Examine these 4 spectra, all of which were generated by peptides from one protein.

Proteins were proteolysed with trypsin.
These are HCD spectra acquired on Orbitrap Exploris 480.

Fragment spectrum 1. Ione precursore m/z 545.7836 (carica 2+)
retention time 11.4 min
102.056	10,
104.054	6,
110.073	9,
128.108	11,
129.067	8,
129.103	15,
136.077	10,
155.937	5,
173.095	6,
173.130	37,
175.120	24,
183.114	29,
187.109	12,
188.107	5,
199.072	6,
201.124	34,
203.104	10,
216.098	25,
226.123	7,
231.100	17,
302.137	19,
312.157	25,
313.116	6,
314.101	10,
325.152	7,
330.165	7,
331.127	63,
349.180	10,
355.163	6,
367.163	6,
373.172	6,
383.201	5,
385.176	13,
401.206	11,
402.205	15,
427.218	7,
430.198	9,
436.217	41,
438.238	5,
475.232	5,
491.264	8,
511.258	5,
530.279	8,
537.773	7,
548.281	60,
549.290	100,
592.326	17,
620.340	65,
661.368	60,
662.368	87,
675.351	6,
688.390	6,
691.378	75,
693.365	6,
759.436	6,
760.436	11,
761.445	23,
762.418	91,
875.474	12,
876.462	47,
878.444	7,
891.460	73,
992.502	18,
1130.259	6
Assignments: y1+ (175.120) | y4+ (491.264) | y5+ (548.281) | y6+ (661.368) | y7+ (760.436) | y8+ (875.474) | y8++ (438.238) | b2+ (216.098) | b3+ (331.127) | b4+ (430.198) | y5-H2O+ (530.279) | b2-NH3+ (199.072) | b3-H2O+ (313.116) | b3-NH3+ (314.101) | a2+ (188.107)
Top hit: TNDVLGTTNR, 0.99

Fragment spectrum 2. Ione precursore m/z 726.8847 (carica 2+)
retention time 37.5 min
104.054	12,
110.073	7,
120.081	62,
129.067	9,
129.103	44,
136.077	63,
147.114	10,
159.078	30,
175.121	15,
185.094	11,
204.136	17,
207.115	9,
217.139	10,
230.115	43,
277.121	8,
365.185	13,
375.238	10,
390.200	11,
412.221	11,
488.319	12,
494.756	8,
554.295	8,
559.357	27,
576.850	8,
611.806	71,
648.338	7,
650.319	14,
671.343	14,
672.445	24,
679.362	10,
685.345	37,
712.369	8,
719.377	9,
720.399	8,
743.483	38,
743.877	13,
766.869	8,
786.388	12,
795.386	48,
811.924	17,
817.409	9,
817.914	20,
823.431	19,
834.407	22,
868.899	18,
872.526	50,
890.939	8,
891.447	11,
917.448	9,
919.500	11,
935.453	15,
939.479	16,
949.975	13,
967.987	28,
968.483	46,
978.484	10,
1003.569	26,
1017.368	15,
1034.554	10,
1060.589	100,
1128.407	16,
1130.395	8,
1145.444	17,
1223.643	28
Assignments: y1+ (175.121) | y3+ (375.238) | y4+ (488.319) | y5+ (559.357) | y6+ (672.445) | y7+ (743.483) | y8+ (872.526) | y9+ (1003.569) | y10+ (1060.589) | y11+ (1223.643) | b2+ (159.078) | b3+ (230.115) | immonium M (104.054) | immonium Y (136.077)
Top hit: TGAYGMEALALSLR, 0.99
Apparently also in the isolation window: MIIGRDHAGVGDFYGM[Oxidation]FEAQEIFDRIPYADGK, charge 5, m/z 727.75; its peaks: y1+ (147.114) | y2+ (204.136) | y4+ (390.200) | y6+ (650.319) | b7+ (823.431) | y8+ (919.500)

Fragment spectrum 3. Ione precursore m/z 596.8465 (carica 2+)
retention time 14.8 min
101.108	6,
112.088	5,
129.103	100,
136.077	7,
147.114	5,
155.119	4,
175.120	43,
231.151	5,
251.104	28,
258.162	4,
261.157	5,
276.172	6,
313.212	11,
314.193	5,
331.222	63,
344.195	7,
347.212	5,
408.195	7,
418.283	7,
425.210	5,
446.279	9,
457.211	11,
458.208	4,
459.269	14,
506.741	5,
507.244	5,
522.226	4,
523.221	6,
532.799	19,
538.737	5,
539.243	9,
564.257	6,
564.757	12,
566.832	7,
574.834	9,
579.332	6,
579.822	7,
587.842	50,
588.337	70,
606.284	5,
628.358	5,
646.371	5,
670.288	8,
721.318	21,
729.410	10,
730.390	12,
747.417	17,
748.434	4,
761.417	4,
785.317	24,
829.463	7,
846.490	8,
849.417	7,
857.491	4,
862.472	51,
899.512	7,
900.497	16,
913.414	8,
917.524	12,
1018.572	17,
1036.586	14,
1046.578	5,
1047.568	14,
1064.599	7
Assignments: y1+ (175.120) | y2+ (331.222) | y5+ (646.371) | y6+ (747.417) | y7+ (846.490) | y8+ (917.524) | y8++ (459.269) | y9+ (1064.599) | y9++ (532.799) | b2+ (276.172) | b3+ (347.212) | b4+ (446.279) | b8+ (862.472) | b9+ (1018.572) | y2-H2O+ (313.212) | y2-NH3+ (314.193) | y5-H2O+ (628.358) | y6-H2O+ (729.410) | y6-NH3+ (730.390) | y7-NH3+ (829.463) | y8-H2O+ (899.512) | y8-NH3+ (900.497) | y9-H2O+ (1046.578) | y9-NH3+ (1047.568) | b2-H2O+ (258.162) | a1+ (101.108) | a4+ (418.283) | precursor-H2O++ (587.842) | precursor-NH3++ (588.337) | immonium R-NH3 (112.088)
Top hit: KFAVTSIDRR, 0.99
Apparently also in the isolation window: DYKDFDM[Oxidation]GGK, charge 2, m/z 596.26; its peaks: y1+ (147.114) | y3+ (261.157) | y4+ (408.195) | b4+ (522.226) | y5+ (523.221) | y6+ (670.288) | y7+ (785.317) | y8+ (913.414)

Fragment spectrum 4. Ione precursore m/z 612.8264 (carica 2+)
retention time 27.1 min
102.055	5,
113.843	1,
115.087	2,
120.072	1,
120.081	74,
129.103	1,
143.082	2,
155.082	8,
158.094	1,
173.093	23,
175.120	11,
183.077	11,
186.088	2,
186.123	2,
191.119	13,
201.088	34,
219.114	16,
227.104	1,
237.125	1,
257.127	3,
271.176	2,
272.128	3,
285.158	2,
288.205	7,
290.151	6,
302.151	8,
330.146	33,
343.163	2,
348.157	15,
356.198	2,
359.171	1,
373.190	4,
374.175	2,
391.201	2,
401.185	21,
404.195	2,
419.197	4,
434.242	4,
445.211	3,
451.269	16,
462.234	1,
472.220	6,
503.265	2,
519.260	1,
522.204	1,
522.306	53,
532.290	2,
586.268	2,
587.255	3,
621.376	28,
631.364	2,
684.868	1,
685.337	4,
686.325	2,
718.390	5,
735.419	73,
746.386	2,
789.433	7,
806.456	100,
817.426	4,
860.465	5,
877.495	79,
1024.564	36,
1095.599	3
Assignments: y1+ (175.120) | y2+ (288.205) | y3+ (451.269) | y4+ (522.306) | y5+ (621.376) | y6+ (735.419) | y7+ (806.456) | y8+ (877.495) | y9+ (1024.564) | y10+ (1095.599) | b2+ (201.088) | b3+ (348.157) | b4+ (419.197) | y1-NH3+ (158.094) | y2-NH3+ (271.176) | y3-NH3+ (434.242) | y6-NH3+ (718.390) | y7-NH3+ (789.433) | y8-NH3+ (860.465) | b2-H2O+ (183.077) | b3-H2O+ (330.146) | b4-H2O+ (401.185) | b5-H2O+ (472.220) | b6-H2O+ (586.268) | b6-NH3+ (587.255) | b7-H2O+ (685.337) | b7-NH3+ (686.325) | a1+ (102.055) | a2+ (173.093) | a4+ (391.201) | AA-CO internal (115.087) | AA internal (143.082) | AN internal (186.088) | AF-CO internal (191.119) | AF internal (219.114) | AAN internal (257.127) | ANV internal (285.158) | AFA internal (290.151) | FAAN internal (404.195) | immonium F (120.081)
Top hit: EAFAANVAYLR, 0.99

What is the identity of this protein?
FMN-binding glutamate synthase family protein (C3Y92_08075, A0A4P6HPT4, Solidesulfovibrio carbinolicus).

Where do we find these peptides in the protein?
TNDVLGTTNR (7-16), EAFAANVAYLR (290-300), TGAYGMEALALSLR (311-324), KFAVTSIDRR (503-512).

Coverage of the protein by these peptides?
Together they cover 45 out of 544 residues (8%).